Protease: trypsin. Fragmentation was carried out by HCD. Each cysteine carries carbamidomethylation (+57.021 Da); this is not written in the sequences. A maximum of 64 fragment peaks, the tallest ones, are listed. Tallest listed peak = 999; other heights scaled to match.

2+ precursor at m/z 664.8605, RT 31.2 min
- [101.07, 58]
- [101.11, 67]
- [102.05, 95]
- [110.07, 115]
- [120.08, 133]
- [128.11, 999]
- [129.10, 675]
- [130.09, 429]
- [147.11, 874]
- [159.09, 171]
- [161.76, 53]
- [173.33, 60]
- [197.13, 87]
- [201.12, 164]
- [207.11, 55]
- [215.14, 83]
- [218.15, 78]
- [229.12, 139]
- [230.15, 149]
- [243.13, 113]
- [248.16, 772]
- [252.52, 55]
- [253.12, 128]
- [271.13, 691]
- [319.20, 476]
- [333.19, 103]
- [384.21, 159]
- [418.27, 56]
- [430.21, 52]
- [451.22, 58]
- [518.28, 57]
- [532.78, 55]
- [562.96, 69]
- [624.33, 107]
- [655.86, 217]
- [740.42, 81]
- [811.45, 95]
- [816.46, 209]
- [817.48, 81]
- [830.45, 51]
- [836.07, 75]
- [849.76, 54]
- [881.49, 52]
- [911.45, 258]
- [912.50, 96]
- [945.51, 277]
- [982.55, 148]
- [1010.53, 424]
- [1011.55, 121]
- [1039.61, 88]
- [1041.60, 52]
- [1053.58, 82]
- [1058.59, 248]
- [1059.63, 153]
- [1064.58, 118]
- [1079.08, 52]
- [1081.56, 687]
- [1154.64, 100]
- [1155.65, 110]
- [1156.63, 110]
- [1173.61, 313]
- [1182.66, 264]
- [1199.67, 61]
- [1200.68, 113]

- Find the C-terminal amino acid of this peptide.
  Lysine, i.e. K.

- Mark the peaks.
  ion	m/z
y1	147.11
y2	248.16
y3	319.20
y4	418.27
y7	816.46
y8	945.51
y9	1058.59
y10	1173.61
b2	271.13
b3	384.21
b7	911.45
b8	1010.53
b9	1081.56
y1-H2O	129.10
y1-NH3	130.09
y2-H2O	230.15
b2-H2O	253.12
a1	128.11
a2	243.13
precursor-H2O 2+	655.86
internal DL-CO	201.12
internal DL	229.12
imm Q	101.07
imm K	101.11
imm E	102.05

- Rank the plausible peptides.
  [Acetyl]-IDLENRQVATK, probability 0.99

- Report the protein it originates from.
  Ras-related protein Rab-7a (RAB7A, P51149), residues 127 to 137.